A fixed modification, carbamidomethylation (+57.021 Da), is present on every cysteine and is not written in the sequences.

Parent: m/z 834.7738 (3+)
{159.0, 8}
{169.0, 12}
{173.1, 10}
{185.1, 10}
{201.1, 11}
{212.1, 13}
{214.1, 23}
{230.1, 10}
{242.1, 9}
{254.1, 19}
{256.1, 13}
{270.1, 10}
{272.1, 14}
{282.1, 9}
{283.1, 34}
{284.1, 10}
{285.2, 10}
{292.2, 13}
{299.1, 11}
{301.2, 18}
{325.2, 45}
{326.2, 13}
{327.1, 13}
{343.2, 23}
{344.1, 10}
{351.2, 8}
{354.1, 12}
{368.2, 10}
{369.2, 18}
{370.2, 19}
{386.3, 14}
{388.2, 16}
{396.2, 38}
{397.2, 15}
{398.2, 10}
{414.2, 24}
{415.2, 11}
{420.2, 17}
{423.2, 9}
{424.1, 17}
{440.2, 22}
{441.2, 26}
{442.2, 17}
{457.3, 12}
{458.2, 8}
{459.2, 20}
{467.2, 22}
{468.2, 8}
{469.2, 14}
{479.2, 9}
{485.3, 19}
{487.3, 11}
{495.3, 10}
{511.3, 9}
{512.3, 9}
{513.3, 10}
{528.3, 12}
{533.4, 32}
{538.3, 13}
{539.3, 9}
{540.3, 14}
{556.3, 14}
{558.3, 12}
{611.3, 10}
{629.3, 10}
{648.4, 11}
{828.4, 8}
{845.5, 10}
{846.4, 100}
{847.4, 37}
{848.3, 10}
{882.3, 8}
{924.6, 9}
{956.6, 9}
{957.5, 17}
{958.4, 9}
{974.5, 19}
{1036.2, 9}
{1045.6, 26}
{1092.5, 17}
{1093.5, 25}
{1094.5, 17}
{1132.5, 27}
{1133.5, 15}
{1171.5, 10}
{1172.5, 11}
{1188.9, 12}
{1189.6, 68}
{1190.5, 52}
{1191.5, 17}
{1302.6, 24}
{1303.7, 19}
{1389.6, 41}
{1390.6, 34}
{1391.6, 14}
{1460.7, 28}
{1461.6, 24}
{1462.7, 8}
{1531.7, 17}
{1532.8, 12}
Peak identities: 214.1 -> b3, 283.1 -> b4-H2O, 292.2 -> y2, 301.2 -> b4, 325.2 -> y6(2+), 386.3 -> a5, 396.2 -> b5-H2O, 397.2 -> b5-H2O 13C, 414.2 -> b5, 420.2 -> y4, 457.3 -> a6, 467.2 -> b6-H2O, 468.2 -> b6-H2O 13C, 485.3 -> b6, 528.3 -> a7, 533.4 -> y5, 538.3 -> b7-H2O, 556.3 -> b7, 648.4 -> y6, 828.4 -> y8-H2O, 846.4 -> y8, 847.4 -> y8 13C, 924.6 -> y20(2+), 957.5 -> y9-NH3, 958.4 -> y9-NH3 13C, 974.5 -> y9, 1045.6 -> y10, 1132.5 -> y11, 1133.5 -> y11 13C, 1171.5 -> y12-H2O or y26-H2O(2+), 1189.6 -> y12, 1190.5 -> y12 13C, 1302.6 -> y13, 1303.7 -> y13 13C, 1389.6 -> y14, 1390.6 -> y14 13C, 1460.7 -> y15, 1461.6 -> y15 13C, 1531.7 -> y16, 1532.8 -> y16 13C
Candidate peptides:
1. AAASLAAVSGTAAASLGSAQPTDLGAHK(+8) (prob. 0.99)
Formula: C99[13C]6H176N30[15N]2O38 | Calculated mass: 2501.2965 Da | Matched intensity: 56% | Cleavages seen: 19 of 27 | Protein: Interferon regulatory factor 2-binding protein 2 (IRF2BP2, Q7Z5L9) | Position in protein: 209-236 | Protein's organism: Homo sapiens

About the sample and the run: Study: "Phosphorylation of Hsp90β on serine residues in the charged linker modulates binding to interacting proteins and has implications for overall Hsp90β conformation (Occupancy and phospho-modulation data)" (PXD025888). The sample under study is from Homo sapiens. Spectrometer: Orbitrap Fusion. Expect fragment mass errors of up to 0.5 m/z.